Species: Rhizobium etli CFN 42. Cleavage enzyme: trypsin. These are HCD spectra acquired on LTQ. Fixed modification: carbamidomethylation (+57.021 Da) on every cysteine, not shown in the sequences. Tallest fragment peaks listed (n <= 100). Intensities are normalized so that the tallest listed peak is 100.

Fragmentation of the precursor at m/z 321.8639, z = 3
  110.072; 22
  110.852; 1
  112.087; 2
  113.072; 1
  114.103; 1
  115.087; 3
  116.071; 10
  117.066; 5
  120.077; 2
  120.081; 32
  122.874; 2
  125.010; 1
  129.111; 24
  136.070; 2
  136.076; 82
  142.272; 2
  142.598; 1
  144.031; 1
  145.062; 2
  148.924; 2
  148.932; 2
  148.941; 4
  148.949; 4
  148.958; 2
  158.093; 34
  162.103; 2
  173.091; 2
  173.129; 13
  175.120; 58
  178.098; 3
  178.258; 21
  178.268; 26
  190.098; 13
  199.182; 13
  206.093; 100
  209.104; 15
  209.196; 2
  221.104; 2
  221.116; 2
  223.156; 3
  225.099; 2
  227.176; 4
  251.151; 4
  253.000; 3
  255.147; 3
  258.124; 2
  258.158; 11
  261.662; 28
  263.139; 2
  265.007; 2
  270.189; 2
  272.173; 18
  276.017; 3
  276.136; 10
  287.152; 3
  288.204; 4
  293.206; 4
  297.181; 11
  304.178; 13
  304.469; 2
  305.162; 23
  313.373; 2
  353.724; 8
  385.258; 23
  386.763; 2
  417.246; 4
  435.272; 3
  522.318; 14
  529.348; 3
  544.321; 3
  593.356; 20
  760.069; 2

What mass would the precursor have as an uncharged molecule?
Take the m/z, subtract 1.00728, multiply what remains by 3, and you get 962.570 Da.

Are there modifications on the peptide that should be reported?
The answer is no.

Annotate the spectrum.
[(175.120, "y1 +R"), (272.173, "y2 +P"), (385.258, "y3 +L"), (522.318, "y4 +H"), (261.662, "y4²⁺"), (593.356, "y5 +A"), (297.181, "y5²⁺"), (353.724, "y6²⁺ +L"), (145.062, "b2 +GS"), (158.093, "y1-NH3"), (255.147, "y2-NH3"), (117.066, "a2"), (435.272, "int. LLAH"), (110.072, "imm H"), (112.087, "imm R-NH3")]

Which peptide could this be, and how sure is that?
GSLLAHLPR
Estimated probability: 0.99

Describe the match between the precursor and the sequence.
Error in ppm: +3.9 (calculated m/z 321.8627).

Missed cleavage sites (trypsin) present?
The peptide contains none.

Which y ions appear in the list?
y1, y2, y3, y4, y5 and y6.